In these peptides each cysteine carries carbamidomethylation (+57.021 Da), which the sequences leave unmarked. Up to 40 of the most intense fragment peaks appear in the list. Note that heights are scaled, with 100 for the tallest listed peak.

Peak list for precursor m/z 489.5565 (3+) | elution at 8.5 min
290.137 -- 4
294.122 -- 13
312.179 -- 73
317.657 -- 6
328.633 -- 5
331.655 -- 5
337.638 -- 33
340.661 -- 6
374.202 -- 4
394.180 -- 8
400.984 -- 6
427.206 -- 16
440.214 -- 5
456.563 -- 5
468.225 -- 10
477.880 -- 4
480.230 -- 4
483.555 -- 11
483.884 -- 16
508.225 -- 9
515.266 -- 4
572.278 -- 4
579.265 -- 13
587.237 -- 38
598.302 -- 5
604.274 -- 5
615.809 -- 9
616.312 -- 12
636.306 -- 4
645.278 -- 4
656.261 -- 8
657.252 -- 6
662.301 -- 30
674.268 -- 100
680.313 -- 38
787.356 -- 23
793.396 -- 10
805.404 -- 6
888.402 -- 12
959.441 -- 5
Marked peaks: b5++ = 290.137 | y4++ = 294.122 | y2 = 312.179 | y5-H2O++ = 328.633 | b6-H2O++ = 331.655 | y5++ = 337.638 | b6++ = 340.661 | y6++ = 394.180 | y3 = 427.206 | precursor-CH4SO+++ = 468.225 | a4 = 480.230 | precursor-H2O+++ = 483.555 | precursor-NH3+++ = 483.884 | b4 = 508.225 | b5-CH4SO = 515.266 | b5 = 579.265 | y4 = 587.237 | b6-CH4SO = 616.312 | y5-H2O = 656.261 | b6-H2O = 662.301 | y5 = 674.268 | b6 = 680.313 | y6 = 787.356 | b7 = 793.396 | y7 = 888.402 | y8 = 959.441
First choice: KMM(+15.99)TATLSCDHR
ID confidence: more likely than not, 70%
Alternatives: KM(+15.99)MTATLSCDHR, less likely, 25%
Same sequence; the site is what is uncertain.
Protein: Acetyltransferase component of pyruvate dehydrogenase complex (pdhC, Q1D8Y6)
Position in protein: 490-501
Observed mass: 1465.648 Da

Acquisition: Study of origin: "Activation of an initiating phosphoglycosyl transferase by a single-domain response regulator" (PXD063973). The sample was sourced from Myxococcus xanthus DK 1622. Cells grown exponentially in 1% CTT broth; whole-cell SLS lysis, trypsin digest and DIA, or biotin labelling, streptavidin pull-down and on-bead digest with DDA; nanoLC C18, Orbitrap Exploris 480, HCD. Experimental condition: strain: DK1622 background; material: cells. The peptides come from proteins digested with trypsin. Fragmentation by HCD; spectra measured on Orbitrap Exploris 480.